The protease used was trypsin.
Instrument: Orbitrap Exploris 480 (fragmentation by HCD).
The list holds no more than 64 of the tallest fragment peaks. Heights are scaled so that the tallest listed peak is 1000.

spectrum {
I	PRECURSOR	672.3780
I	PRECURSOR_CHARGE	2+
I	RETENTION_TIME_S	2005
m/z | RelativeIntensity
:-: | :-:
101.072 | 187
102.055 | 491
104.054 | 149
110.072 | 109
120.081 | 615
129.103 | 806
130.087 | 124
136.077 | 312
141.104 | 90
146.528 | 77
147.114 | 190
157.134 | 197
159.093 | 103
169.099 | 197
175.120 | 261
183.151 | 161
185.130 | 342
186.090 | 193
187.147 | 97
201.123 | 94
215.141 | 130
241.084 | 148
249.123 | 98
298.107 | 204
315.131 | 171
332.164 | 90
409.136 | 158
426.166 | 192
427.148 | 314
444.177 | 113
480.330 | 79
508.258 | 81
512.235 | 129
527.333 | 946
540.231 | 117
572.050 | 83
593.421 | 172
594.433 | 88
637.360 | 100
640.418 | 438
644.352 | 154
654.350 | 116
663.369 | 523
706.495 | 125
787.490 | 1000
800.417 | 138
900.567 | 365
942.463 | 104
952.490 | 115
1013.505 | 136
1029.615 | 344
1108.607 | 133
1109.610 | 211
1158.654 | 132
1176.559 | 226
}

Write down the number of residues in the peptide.
12 residues in total.

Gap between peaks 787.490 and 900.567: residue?
With a residue mass of 113.084, leucine or isoleucine (L/I) matches the gap of 113.077.

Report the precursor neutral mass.
Result 1342.741 Da; calc: (m/z − 1.00728) × 2.

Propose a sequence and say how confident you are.
QGEELFLPAALR (secure, 99%)

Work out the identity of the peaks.
ion	m/z
a1	101.072
E immonium	102.055
F immonium	120.081
internal-PA-CO	141.104
internal-AL-CO	157.134
internal-PA	169.099
y1	175.120
internal-AL	185.130
b2	186.090
b3-NH3	298.107
b3	315.131
b4-H2O	426.166
b4-NH3	427.148
b4	444.177
y5	527.333
b5-NH3	540.231
y6	640.418
precursor-H2O^2	663.369
y7	787.490
y8	900.567
y9	1029.615
y10	1158.654

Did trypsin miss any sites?
None.